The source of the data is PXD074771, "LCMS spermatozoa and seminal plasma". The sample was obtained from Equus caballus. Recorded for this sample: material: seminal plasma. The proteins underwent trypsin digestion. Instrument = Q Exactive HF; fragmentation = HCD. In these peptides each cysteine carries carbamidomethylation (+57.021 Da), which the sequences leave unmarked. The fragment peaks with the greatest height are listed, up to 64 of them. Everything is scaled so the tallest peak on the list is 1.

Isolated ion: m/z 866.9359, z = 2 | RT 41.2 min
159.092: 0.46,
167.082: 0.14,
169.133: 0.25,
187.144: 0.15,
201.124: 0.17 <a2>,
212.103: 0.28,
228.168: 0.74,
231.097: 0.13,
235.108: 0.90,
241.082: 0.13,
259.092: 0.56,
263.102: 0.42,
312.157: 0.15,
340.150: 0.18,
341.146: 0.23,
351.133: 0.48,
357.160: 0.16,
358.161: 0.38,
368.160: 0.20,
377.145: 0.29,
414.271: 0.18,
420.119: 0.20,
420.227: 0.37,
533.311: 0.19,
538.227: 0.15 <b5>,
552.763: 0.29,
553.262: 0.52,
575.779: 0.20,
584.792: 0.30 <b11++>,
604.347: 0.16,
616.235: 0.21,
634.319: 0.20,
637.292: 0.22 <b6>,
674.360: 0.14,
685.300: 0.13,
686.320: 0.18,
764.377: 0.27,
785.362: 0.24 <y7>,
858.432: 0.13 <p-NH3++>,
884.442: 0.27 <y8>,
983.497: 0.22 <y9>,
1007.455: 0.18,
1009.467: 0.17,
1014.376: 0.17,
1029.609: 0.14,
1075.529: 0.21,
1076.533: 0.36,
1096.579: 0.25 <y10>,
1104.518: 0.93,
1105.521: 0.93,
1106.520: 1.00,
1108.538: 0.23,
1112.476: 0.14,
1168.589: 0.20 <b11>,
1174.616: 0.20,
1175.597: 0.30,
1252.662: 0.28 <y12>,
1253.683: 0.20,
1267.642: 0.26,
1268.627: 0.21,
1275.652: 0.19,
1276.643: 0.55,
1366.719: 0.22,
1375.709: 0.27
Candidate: DLDHGVLVVGYGFEGR
Confidence in the match: strong, 90%
Calculated monoisotopic mass: 1731.8580 Da
Precursor error: -0.5 ppm
Explained intensity: 13%
Backbone bonds with an ion: 7 of 15
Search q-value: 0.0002
Protein match: Cathepsin V (CTSV, A0A3Q2H4E7)
Protein positions: 334-349
Protein's organism: Equus caballus
Measured neutral mass: 1731.857 Da
Order taken from the database: D1-H4, G10-Y11, G12-R16